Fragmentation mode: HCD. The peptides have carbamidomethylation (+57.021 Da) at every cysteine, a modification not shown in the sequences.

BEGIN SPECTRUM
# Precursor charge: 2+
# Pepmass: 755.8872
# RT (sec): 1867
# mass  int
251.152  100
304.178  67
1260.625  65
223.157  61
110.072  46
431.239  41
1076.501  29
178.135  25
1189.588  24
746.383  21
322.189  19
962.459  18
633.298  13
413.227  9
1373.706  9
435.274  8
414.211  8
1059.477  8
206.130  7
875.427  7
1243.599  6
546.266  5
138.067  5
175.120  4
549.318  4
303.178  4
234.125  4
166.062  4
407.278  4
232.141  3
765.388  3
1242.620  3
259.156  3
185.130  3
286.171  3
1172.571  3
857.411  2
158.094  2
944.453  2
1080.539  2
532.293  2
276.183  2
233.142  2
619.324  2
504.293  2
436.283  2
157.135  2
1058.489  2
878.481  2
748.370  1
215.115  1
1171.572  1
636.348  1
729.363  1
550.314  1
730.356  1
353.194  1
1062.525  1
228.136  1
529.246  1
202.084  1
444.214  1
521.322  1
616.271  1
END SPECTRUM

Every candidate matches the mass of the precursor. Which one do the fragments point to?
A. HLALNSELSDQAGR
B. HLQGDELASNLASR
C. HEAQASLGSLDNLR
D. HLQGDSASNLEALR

A, which is HLALNSELSDQAGR. Matching the b and y ions to the spectrum gives 21 for A, 4 for B, 2 for C and 4 for D.

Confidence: 99%
Peak annotations:
- Imm-H, 110.072
- LA-CO internal, 157.135
- y1-NH3, 158.094
- y1, 175.120
- LA internal, 185.130
- NS internal, 202.084
- y2-NH3, 215.115
- a2, 223.157
- LN internal, 228.136
- y2, 232.141
- b2-H2O, 233.142
- b2, 251.152
- y3, 303.178
- b3-H2O, 304.178
- b3, 322.189
- a4, 407.278
- y4-H2O, 413.227
- y4-NH3, 414.211
- y4, 431.239
- b4, 435.274
- LNSE internal, 444.214
- a5, 521.322
- b5-NH3, 532.293
- y5, 546.266
- b5, 549.318
- y6-NH3, 616.271
- b6-NH3, 619.324
- y6, 633.298
- b6, 636.348
- y7-NH3, 729.363
- y7, 746.383
- b7-NH3, 748.370
- b7, 765.388
- y8-H2O, 857.411
- y8, 875.427
- b8, 878.481
- y9-H2O, 944.453
- y9, 962.459
- y10-H2O, 1058.489
- y10-NH3, 1059.477
- b10-H2O, 1062.525
- y10, 1076.501
- b10, 1080.539
- y11-H2O, 1171.572
- y11-NH3, 1172.571
- y11, 1189.588
- y12-H2O, 1242.620
- y12-NH3, 1243.599
- y12, 1260.625
- y13, 1373.706